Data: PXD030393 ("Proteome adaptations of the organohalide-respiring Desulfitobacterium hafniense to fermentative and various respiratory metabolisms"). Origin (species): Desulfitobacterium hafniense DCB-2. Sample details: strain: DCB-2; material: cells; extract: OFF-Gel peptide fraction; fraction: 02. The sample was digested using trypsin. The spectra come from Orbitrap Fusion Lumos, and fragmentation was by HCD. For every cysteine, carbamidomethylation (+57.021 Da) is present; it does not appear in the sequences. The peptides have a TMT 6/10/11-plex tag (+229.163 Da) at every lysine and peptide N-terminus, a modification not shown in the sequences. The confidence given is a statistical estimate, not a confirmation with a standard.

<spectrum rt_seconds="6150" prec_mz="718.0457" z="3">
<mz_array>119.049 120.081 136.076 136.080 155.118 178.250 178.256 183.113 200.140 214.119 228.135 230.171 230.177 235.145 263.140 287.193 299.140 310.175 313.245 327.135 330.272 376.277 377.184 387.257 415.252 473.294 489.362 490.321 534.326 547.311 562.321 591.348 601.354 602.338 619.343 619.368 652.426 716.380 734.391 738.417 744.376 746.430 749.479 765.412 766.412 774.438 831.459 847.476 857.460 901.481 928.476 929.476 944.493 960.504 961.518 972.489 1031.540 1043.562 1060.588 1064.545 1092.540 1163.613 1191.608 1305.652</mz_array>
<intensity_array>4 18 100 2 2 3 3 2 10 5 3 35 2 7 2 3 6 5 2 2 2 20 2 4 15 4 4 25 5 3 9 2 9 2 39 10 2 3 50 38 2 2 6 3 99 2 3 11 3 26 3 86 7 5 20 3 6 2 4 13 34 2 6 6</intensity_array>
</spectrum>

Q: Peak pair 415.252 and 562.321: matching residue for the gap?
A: The distance between the peaks is 147.069, which fits the residue mass of phenylalanine (F), 147.068.

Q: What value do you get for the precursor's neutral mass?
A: 2151.115 Da. Working: subtract the proton mass 1.00728 from the m/z, then multiply by 3.

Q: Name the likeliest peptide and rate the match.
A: GQFGFYYVNIDENK (99%)

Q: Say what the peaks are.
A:
- 376.277: y1
- 490.321: y2
- 619.368: y3
- 734.391: y4
- 847.476: y5
- 961.518: y6
- 1060.588: y7
- 287.193: b1
- 415.252: b2
- 562.321: b3
- 619.343: b4
- 766.412: b5
- 929.476: b6
- 1092.540: b7
- 1191.608: b8
- 1305.652: b9
- 473.294: y2-NH3
- 601.354: y3-H2O
- 602.338: y3-NH3
- 716.380: y4-H2O
- 944.493: y6-NH3
- 1043.562: y7-NH3
- 387.257: a2
- 534.326: a3
- 591.348: a4
- 738.417: a5
- 901.481: a6
- 1064.545: a7
- 1163.613: a8
- 200.140: int NI-CO
- 214.119: int VN
- 228.135: int NI
- 235.145: int YV-CO
- 263.140: int YV
- 299.140: int YY-CO
- 327.135: int YY
- 377.184: int YVN
- 120.081: immonium F
- 136.076: immonium Y
- 230.171: cleaved tag